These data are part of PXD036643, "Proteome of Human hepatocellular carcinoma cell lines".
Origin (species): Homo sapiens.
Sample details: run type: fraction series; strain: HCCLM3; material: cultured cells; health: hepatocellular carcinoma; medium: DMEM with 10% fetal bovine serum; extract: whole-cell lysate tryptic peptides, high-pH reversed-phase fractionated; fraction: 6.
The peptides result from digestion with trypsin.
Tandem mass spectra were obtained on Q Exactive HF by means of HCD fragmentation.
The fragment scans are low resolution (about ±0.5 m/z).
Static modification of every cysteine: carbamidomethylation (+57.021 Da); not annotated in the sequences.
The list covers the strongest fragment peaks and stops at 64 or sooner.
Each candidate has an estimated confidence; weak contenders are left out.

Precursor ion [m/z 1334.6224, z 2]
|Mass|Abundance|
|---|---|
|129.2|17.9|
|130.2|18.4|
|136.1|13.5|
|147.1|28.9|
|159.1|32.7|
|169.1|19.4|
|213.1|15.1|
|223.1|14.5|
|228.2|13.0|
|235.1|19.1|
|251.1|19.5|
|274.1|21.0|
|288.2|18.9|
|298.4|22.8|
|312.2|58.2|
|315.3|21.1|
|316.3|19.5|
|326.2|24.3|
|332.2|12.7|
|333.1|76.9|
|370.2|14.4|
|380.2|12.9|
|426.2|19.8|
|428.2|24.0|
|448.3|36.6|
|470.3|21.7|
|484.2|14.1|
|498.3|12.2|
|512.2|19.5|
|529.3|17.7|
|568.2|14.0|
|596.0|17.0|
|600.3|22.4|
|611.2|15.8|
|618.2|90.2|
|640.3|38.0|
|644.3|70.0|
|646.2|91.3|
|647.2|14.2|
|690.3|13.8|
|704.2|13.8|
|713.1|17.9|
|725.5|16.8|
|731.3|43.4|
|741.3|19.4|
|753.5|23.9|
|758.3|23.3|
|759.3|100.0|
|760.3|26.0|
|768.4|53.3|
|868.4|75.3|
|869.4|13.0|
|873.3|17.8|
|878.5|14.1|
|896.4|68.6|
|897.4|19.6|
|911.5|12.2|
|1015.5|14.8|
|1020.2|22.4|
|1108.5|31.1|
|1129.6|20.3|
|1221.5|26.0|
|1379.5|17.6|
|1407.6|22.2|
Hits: {"YDTEHLHPDLWQIFDNPVDWK": "99%"}
Modified residues: none | Precursor mass error: -3.4 ppm | Matched intensity: 58% | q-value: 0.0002 | Taxon: Homo sapiens | Neutral mass: 2667.230 Da | Residues whose order the peaks leave open: Y1-T3, E4-H5, P8-D9, I13-F14, P17-V18
Fragment annotation:
y1 147.1
y2 333.1
y3 448.3
y5 644.3
y6 758.3
y7 873.3
b3 380.2
b5 646.2
b6 759.3
b7 896.4
b9 1108.5
b10 1221.5
b11 1407.6
b11^2 704.2
b12^2 768.4
y4-H2O 529.3
a2 251.1
a5 618.2
a6 731.3
a7 868.4
b6-H2O or y6-NH3 741.3
W immonium 159.1
b5 M+1 647.2
b6 M+1 760.3
b7 M+1 897.4